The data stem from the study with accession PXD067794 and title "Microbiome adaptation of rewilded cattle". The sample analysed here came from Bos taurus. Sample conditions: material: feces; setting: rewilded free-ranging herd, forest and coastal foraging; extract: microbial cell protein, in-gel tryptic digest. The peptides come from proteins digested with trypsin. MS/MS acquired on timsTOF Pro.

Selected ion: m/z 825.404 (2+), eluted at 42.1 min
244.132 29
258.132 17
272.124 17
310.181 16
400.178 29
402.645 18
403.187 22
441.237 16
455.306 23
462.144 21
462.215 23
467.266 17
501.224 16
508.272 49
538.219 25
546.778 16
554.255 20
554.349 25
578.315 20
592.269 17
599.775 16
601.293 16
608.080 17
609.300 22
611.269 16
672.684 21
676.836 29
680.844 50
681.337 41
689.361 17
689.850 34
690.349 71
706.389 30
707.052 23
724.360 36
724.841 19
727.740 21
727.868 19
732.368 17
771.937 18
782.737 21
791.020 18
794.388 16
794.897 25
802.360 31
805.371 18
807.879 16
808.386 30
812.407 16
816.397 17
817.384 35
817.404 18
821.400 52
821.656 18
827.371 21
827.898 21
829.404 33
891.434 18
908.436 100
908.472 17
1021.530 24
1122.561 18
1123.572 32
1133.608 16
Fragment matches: 310.181 [y_2+ +YK], 724.360 [y_6+], 821.400 [y_7+ +P], 908.436 [y_8+ +S], 1021.530 [y_9+ +L], 1122.561 [y_10+ +T], 689.850 [y_12++ +QQ], 272.124 [b_2+ +[+57.0215]-DV], 400.178 [b_3+ +Q], 829.404 [b_7+], 680.844 [y_12-H2O++], 681.337 [y_12-NH3++], 611.269 [b_5-H2O+], 244.132 [a_2+], 816.397 [p-H2O++]
Proposed peptide: [+57.0215]-DVQQTLSPGDELYK
Conf.: 65%
Alternatives: D[+57.0215]VQQTLSPGDELYK (5%)
The doubt is over which residue is modified.